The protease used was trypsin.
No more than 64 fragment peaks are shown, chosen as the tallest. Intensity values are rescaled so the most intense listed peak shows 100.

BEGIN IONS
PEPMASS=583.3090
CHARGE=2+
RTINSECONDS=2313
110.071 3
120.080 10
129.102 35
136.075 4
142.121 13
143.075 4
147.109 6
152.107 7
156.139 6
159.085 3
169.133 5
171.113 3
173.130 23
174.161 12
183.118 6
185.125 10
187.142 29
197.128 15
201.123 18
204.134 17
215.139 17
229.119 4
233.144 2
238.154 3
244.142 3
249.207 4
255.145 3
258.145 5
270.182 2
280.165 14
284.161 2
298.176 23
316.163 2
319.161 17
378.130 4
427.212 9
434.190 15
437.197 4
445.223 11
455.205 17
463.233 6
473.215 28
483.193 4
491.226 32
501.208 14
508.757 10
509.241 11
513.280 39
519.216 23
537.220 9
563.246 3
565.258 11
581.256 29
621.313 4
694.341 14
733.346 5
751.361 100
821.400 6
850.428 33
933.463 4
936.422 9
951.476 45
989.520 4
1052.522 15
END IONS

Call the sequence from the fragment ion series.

The precursor ion (m/z 583.3090, charge 2+) has a neutral mass of 1164.603 Da.

y series | from C-terminus | start H2O + H+ (19.018):
y2 204.134: +185.116 = possibly G + K
y3 319.161: +115.027 = D
y4 434.190: +115.029 = D
y5 581.256: +147.066 = F
y6 694.341: +113.085 = L/I
y7 751.361: +57.020 = G
y8 850.428: +99.067 = V
y9 951.476: +101.048 = T
y10 1052.522: +101.046 = T
Remaining mass between the last y ion and MH+: 113.09 = L/I

That gives LTTVGLFDD<185.116>; these steps do not settle the rest. Any L could be I.

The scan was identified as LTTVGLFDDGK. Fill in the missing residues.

GK weighs 185.116, for the gap of 185.116.
Its calculated mass is 1164.603 Da, and the precursor gives 1164.603.

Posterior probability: 99%
Fragment matches: 120.080 imm F, 129.102 y1-H2O, 171.113 int(GL), 173.130 int(TV-CO), 187.142 a2, 197.128 b2-H2O, 201.123 int(TV), 204.134 y2, 215.139 b2, 258.145 int(TVG), 270.182 int(VGL), 298.176 b3-H2O, 319.161 y3, 378.130 int(FDD), 434.190 y4, 563.246 y5-H2O, 581.256 y5, 694.341 y6, 733.346 y7-H2O, 751.361 y7, 850.428 y8, 933.463 y9-H2O, 951.476 y9, 1052.522 y10